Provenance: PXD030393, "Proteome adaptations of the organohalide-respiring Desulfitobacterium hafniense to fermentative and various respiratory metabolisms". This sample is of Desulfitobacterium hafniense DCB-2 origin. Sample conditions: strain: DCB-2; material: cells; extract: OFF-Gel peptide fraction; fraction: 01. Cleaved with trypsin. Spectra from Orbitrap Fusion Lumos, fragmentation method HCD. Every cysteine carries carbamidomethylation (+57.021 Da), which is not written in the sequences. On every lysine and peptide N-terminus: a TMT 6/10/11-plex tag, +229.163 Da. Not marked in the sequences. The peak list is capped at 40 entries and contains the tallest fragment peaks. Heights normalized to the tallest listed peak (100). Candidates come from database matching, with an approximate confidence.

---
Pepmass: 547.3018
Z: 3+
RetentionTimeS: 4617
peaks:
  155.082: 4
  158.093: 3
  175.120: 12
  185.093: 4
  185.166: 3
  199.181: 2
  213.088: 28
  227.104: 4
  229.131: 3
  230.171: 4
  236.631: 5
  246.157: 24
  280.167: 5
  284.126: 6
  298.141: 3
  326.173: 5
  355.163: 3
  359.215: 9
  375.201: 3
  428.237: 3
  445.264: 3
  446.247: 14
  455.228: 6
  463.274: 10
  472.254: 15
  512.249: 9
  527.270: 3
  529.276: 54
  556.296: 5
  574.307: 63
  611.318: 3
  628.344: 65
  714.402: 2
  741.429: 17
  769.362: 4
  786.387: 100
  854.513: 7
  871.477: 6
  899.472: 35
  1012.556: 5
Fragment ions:
- 175.120: y1+
- 246.157: y2+
- 375.201: y3+
- 472.254: y4+
- 236.631: y4++
- 529.276: y5+
- 628.344: y6+
- 741.429: y7+
- 854.513: y8+
- 359.215: b1+
- 446.247: b2+
- 574.307: b3+
- 786.387: b5+
- 899.472: b6+
- 1012.556: b7+
- 158.093: y1-NH3+
- 229.131: y2-NH3+
- 455.228: y4-NH3+
- 512.249: y5-NH3+
- 611.318: y6-NH3+
- 428.237: b2-H2O+
- 556.296: b3-H2O+
- 769.362: b5-NH3+
- 871.477: a6+
- 155.082: int. GP
- 185.093: int. PD-CO
- 213.088: int. PD
- 227.104: int. PE
- 284.126: int. GPE
- 298.141: int. PEA
- 326.173: int. PDL
- 355.163: int. GPEA
- 230.171: intact tag
Peptide matches:
#1 ESQPDLIVGPEAR	0.99
Mods: only the fixed ones | Matched intensity: 95% | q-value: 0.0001 | Protein: Adenine phosphoribosyltransferase (apt, B8FQU0) | Protein's organism: Desulfitobacterium hafniense